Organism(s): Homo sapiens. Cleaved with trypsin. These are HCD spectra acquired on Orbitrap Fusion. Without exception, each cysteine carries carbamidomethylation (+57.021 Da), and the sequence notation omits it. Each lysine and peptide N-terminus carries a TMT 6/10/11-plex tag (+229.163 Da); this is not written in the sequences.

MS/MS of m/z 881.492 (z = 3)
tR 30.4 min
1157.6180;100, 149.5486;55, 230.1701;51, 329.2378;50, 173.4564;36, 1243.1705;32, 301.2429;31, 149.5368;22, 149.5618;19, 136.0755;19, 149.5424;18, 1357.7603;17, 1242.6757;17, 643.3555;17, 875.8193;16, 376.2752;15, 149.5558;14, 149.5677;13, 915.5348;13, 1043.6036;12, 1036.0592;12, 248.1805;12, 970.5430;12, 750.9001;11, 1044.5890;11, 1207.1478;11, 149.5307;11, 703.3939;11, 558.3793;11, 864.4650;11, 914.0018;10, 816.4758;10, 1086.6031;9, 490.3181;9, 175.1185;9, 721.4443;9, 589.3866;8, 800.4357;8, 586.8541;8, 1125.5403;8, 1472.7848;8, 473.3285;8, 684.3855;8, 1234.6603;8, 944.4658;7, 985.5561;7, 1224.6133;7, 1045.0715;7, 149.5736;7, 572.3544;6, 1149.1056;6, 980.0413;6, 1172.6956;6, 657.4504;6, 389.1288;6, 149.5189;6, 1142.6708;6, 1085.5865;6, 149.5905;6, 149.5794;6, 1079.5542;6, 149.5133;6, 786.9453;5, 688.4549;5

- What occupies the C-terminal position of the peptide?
  R, arginine.

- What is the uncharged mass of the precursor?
  2641.454 Da; that is (m/z − 1.00728) times 3.

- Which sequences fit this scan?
  VPEEEKDTNVQVLMVLGAGR
Match probability: 99%

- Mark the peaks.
  175.1185 = y(1), 230.1701 = intact tag, 301.2429 = a(1), 329.2378 = b(1), 572.3544 = y(6), 643.3555 = b(7)++, 684.3855 = b(4), 703.3939 = y(7), 750.9001 = b(9)++, 800.4357 = b(10)++, 816.4758 = y(8), 864.4650 = b(11)++, 875.8193 = p-NH3+++, 914.0018 = b(12)++, 915.5348 = y(9), 970.5430 = b(13)++, 980.0413 = y(16)++, 1036.0592 = b(14)++, 1043.6036 = y(10), 1085.5865 = b(15)++, 1142.6708 = y(11), 1149.1056 = y(19)-NH3++, 1157.6180 = y(19)++, 1234.6603 = b(19)++, 1357.7603 = y(13), 1472.7848 = y(14)

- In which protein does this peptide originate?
  Protein arginine N-methyltransferase 5 (PRMT5, O14744), residues 349 to 368.